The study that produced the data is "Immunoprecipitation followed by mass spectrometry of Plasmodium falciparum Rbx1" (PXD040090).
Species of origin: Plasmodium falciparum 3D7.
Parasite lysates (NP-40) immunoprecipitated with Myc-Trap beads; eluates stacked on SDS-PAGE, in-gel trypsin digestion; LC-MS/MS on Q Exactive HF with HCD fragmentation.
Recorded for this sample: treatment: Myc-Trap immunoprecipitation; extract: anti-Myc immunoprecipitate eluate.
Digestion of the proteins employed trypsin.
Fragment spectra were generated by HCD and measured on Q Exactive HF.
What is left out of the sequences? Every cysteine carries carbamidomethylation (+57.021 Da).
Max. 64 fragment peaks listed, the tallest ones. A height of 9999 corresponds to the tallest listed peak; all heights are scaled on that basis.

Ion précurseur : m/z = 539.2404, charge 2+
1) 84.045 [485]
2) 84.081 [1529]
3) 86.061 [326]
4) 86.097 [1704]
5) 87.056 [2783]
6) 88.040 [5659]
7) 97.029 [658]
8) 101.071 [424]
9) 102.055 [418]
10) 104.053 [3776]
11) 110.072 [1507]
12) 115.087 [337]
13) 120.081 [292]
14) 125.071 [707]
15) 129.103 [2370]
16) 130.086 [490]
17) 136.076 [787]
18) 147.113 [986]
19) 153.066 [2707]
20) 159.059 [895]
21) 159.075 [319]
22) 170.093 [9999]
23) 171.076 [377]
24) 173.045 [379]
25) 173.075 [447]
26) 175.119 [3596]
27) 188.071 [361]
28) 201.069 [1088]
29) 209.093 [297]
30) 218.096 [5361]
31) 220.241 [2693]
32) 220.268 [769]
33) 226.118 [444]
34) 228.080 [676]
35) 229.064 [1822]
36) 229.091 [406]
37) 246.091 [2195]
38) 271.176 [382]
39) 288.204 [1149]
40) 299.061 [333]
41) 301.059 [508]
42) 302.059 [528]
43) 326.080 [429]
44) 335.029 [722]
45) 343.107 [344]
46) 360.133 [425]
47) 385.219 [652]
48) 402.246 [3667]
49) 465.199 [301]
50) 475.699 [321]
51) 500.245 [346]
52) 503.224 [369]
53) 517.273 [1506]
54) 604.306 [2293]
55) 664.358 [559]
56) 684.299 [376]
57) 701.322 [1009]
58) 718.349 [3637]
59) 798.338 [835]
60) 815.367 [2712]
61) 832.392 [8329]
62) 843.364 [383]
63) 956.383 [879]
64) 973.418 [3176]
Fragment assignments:
y1 +R 175.119
y2 +I 288.204
y3 +N 402.246
y4 +D 517.273
y5 +S 604.306
y6 +N 718.349
y7 +N 832.392
b2 +NM 246.091
b3 +N 360.133
y2-NH3 271.176
y3-NH3 385.219
y4-NH3 500.245
y6-NH3 701.322
y7-NH3 815.367
b2-H2O 228.080
b2-NH3 229.064
b3-NH3 343.107
a1 87.056
a2 218.096
immonium L/I 86.097
immonium D 88.040
immonium M 104.053
Candidates:
1. NMNNSDNIR [99%]
Mass error: -0.6 ppm | Explained intensity: 56% | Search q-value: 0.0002 | Source protein: HECT-type E3 ubiquitin transferase (PF3D7_0826100, Q8IB94) | Protein's organism: Plasmodium falciparum | Precursor neutral mass: 1076.466 Da | Order not fixed by the main ion series: N1-M2